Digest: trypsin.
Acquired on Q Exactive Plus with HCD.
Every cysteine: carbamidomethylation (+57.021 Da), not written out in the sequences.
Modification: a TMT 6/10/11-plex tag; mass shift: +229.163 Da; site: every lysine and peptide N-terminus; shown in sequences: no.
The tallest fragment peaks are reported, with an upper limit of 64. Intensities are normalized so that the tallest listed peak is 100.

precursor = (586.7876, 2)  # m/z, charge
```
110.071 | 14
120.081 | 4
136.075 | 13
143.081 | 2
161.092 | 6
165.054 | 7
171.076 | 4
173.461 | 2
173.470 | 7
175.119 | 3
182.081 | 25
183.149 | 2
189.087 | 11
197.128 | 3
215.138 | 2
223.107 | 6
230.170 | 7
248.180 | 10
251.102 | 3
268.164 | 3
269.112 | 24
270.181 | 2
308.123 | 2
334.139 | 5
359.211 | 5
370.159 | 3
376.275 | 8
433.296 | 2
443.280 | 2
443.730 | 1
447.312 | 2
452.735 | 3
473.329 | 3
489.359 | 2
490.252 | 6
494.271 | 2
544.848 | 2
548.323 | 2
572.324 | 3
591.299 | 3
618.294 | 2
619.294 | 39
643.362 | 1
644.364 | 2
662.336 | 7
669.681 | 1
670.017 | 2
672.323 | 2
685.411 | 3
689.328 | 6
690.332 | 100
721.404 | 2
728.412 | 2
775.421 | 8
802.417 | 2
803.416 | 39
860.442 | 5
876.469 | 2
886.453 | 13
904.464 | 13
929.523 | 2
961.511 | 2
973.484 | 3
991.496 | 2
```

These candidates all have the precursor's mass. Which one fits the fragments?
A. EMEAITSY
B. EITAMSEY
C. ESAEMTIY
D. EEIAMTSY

Choose A, EMEAITSY.

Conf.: 99%
Peak annotations: [(136.08, "Y immonium"), (161.09, "int TS-CO"), (171.08, "int TS-H2O"), (182.08, "y1"), (189.09, "int TS"), (197.13, "int IT-H2O"), (215.14, "int IT"), (230.17, "tag ion"), (251.10, "y2-H2O"), (269.11, "y2"), (359.21, "b1"), (370.16, "y3"), (490.25, "b2"), (591.30, "a3"), (619.29, "b3"), (662.34, "a4"), (672.32, "b4-H2O"), (690.33, "b4"), (775.42, "a5"), (803.42, "b5"), (876.47, "a6"), (886.45, "b6-H2O"), (904.46, "b6"), (973.48, "b7-H2O"), (991.50, "b7")]